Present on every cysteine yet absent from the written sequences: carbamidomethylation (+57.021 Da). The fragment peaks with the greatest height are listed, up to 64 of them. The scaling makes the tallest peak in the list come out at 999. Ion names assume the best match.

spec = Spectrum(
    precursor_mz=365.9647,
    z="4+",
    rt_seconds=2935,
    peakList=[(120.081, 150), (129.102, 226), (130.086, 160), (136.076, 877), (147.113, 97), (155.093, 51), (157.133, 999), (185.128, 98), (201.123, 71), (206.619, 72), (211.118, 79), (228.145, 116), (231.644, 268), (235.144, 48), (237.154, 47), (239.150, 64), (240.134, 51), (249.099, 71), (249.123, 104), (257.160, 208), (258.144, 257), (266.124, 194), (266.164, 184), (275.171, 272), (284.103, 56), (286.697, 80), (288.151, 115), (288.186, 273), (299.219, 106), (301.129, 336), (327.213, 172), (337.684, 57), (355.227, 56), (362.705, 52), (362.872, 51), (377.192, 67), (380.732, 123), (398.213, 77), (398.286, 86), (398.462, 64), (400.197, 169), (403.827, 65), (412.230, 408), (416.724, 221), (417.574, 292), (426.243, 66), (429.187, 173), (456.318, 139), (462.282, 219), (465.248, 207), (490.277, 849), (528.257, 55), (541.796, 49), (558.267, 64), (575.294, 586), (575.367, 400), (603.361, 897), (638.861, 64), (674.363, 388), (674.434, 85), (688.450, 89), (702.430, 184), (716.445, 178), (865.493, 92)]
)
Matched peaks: {"y1": 147.113, "y2": 275.171, "y3": 412.230, "y3++": 206.619, "y4": 575.294, "y4++": 288.151, "y5": 674.363, "y5++": 337.684, "y10++": 638.861, "y10+++": 426.243, "b2": 185.128, "y1-H2O": 129.102, "y1-NH3": 130.086, "y2-H2O": 257.160, "y2-NH3": 258.144, "y4-NH3": 558.267, "a2": 157.133, "int(ARV)": 327.213, "int(VYH)": 400.197, "int(YHQ)": 429.187, "int(ARVY)": 490.277, "int(VYHQ)": 528.257, "imm. Y": 136.076}
Proposed peptide: AIARVYIVYHQK - 0.99
Molecular formula: C69H109N19O16; Calculated monoisotopic mass: 1459.8300 Da; Precursor mass error: -0.2 ppm; Explained intensity: 52%; Cleavages seen: 6 of 11; Protein match: Large ribosomal subunit protein uL29 (LOC113501556, A0A7E5WEG5); Taxon: Trichoplusia ni; Precursor neutral mass: 1459.830 Da

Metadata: Sample organism: Trichoplusia ni. Human UBR4/KCMF1/CALM1 E4 ubiquitin ligase complexes (wild type and deletions of the KCMF1 ZZ-DZB domain, the UBR4 BS2 domain or the UBR4 UBL domain) were purified from insect cells. LC-MS identified insect proteins that copurify with the complexes, looking for proteins lost on domain deletion. Digests with three proteases were used to map the native N-termini of the copurified proteins. Each run is a combined search result covering several complex variants. Sample conditions: strain: High Five cells; material: purified recombinant human UBR4/KCMF1/CALM1 complex with copurified insect proteins; extract: HisTrap affinity and size-exclusion purification. Proteolysis was carried out with trypsin. Acquisition details: instrument Orbitrap Exploris 480, fragmentation HCD.